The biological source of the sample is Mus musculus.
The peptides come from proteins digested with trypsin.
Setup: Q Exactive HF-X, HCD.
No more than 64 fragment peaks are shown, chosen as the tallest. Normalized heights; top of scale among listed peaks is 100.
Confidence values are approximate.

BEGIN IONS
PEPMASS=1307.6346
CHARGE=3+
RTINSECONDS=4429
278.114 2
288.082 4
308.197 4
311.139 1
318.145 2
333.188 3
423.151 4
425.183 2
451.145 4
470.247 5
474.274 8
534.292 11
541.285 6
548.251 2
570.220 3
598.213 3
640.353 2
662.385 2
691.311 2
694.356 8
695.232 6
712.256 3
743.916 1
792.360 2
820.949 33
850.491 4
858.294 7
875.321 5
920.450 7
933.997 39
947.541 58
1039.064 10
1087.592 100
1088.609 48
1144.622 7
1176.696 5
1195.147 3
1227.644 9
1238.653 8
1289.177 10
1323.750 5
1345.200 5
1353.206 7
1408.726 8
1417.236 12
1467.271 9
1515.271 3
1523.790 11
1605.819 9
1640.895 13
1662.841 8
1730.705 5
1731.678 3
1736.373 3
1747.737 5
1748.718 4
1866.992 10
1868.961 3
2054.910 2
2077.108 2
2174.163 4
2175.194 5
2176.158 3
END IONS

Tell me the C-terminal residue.
R, arginine.

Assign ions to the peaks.
278.114 (internal NY), 288.082 (b3), 308.197 (internal PPL), 311.139 (internal YF), 318.145 (internal PGY), 333.188 (y3), 423.151 (a4), 425.183 (internal YFN), 451.145 (b4), 470.247 (y4), 474.274 (y9++), 534.292 (internal PPLPE), 541.285 (y5), 570.220 (a5), 598.213 (b5), 640.353 (y6), 662.385 (y12++), 691.311 (internal PEPGYF), 694.356 (internal PGYFTK), 695.232 (b6-NH3), 712.256 (b6), 743.916 (y13++), 820.949 (y15++), 850.491 (y8), 858.294 (b7-NH3), 875.321 (b7), 933.997 (y17++), 947.541 (y9), 1039.064 (y19++), 1087.592 (y20++), 1144.622 (y21++), 1176.696 (y11), 1195.147 (y22++), 1238.653 (y23++), 1289.177 (y24++), 1323.750 (y12), 1353.206 (y25++), 1408.726 (y26-NH3++), 1417.236 (y26++), 1515.271 (y28-NH3++), 1523.790 (y28++), 1640.895 (y15), 1730.705 (b15-NH3), 1747.737 (b15), 1866.992 (y17), 2054.910 (b18), 2077.108 (y19), 2174.163 (y20)

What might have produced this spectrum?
{"GDDYFNYNVQQTSTNPPLPEPGYFTKPPLVAHASR": 0.99}

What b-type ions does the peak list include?
b3, b4, b5, b6, b7, b15 and b18.

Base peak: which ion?
The peak at m/z 1087.592 is assigned to y20++, which represents the last 20 residues (PPLPEPGYFTKPPLVAHASR), charge 2+.

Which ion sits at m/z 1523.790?
The ion y28++ accounts for m/z 1523.790: the last 28 residues (NVQQTSTNPPLPEPGYFTKPPLVAHASR), charge 2+.